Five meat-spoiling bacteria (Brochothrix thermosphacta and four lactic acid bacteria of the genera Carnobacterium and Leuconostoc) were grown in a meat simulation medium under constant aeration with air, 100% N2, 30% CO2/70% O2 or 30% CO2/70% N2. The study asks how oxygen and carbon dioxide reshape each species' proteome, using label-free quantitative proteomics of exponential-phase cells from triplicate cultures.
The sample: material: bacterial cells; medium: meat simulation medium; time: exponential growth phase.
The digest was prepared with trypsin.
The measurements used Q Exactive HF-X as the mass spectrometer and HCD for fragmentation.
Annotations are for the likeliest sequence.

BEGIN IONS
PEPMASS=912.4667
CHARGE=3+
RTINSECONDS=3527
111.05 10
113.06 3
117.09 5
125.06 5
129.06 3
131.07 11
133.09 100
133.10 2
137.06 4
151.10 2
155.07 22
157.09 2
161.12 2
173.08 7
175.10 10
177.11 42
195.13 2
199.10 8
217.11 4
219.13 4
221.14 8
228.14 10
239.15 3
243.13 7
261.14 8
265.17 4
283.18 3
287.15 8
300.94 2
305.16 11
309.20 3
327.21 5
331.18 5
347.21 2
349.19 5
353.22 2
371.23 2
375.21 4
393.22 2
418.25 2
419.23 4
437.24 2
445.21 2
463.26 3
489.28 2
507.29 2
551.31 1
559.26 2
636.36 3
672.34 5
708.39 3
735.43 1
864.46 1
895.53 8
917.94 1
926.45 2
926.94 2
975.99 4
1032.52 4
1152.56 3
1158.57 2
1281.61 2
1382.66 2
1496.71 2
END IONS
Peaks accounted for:
975.99  y16++
1032.52  y17++
559.26  b5
672.34  b6
917.94  y15-NH3++
445.21  b4-NH3
Match: QGYLN[Ammonia-loss]LLVQNNATHYDKELFESR 25% / Q[Ammonia-loss]GYLNLLVQNNATHYDKELFESR 10%
Measured neutral mass: 2734.378 Da